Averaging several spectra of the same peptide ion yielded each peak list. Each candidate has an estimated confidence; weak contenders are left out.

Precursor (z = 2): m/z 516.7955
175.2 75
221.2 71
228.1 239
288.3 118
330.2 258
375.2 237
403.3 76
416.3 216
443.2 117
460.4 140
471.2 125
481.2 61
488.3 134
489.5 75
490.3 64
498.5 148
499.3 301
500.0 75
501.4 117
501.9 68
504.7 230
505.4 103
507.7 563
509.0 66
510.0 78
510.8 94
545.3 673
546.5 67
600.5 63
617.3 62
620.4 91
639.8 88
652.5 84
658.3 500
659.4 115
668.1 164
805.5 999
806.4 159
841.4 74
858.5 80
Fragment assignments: 175.2 (y1), 228.1 (b2), 288.3 (y2), 375.2 (b3), 403.3 (y6 2+), 416.3 (y3), 460.4 (y7 2+), 471.2 (b4-NH3), 488.3 (b4), 507.7 (precursor-H2O 2+), 545.3 (y4), 617.3 (b5), 658.3 (y5), 659.4 (y5 M+1), 805.5 (y6), 806.4 (y6 M+1), 841.4 (b7-NH3), 858.5 (b7)
Best match: LNFLEQIR
Certainty: 99%
Could also be: none close
Modified residues: none
Formula: C47H77N13O13
Cleavages seen: 7 of 7
From protein: Uncharacterized protein C2F7.07c (SPAC2F7.07c, Q09698)
Residues: 517-524
Protein's organism: Schizosaccharomyces pombe

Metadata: Taxonomy: Schizosaccharomyces pombe. Fragmentation was done with CID. Fragment tolerance: 0.5 m/z.